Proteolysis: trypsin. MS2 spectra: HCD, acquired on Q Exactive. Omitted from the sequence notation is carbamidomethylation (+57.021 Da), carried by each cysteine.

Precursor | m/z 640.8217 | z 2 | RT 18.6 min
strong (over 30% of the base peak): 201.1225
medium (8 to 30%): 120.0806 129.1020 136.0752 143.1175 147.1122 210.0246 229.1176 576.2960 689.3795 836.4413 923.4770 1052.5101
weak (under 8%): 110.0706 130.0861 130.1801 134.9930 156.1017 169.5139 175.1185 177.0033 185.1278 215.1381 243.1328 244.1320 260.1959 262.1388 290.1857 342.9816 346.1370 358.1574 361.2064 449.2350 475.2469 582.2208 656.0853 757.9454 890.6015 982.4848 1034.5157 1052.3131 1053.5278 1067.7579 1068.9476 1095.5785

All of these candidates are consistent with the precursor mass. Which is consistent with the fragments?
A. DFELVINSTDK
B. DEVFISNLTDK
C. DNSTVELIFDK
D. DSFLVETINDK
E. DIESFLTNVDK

(E)

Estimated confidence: 99%
Matched peaks: 147.1122 y(1), 262.1388 y(2), 361.2064 y(3), 475.2469 y(4), 576.2960 y(5), 689.3795 y(6), 836.4413 y(7), 923.4770 y(8), 1052.5101 y(9), 229.1176 b(2), 358.1574 b(3), 129.1020 y(1)-H2O, 130.0861 y(1)-NH3, 244.1320 y(2)-H2O, 1034.5157 y(9)-H2O, 201.1225 a(2), 215.1381 internal LT, 243.1328 internal IE, 449.2350 internal SFLT, 120.0806 imm(F)